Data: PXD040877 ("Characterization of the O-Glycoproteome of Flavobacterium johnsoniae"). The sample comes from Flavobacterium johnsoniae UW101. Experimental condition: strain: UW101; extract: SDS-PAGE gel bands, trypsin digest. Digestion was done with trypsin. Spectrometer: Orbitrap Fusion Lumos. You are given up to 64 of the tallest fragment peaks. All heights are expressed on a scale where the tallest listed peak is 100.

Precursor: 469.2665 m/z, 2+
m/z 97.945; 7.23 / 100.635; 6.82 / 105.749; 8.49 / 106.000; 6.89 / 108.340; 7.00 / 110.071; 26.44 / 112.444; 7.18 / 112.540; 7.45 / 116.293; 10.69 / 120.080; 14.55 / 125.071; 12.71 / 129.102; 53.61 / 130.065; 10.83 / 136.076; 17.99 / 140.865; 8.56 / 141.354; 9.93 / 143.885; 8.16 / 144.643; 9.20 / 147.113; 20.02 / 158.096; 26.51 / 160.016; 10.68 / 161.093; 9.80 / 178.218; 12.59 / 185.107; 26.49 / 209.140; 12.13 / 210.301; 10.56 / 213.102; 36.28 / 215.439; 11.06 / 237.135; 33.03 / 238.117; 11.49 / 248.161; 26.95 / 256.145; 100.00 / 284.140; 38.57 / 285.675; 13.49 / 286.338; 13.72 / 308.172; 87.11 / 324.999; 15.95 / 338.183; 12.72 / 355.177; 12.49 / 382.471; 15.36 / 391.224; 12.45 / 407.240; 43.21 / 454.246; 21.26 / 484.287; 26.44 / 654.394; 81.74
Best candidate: [Delta:H(2)C(2)]-AWAVHVTK [85%]
Modified residues: an acetaldehyde adduct on the N-terminus
Mass error: +0.3 ppm
Intensity explained: 56%
Bonds covered: 5 of 7
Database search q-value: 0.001
Stretches of unproven order: A1-W2, H5-V6
Identified fragments: imm(H) 110.071, y1-H2O 129.102, y1 147.113, y2 248.161, a2 256.145, b2 284.140, internal AVH 308.172, internal HVT 338.183, b3 355.177, internal AVHV 407.240, b4 454.246, y4 484.287, y6 654.394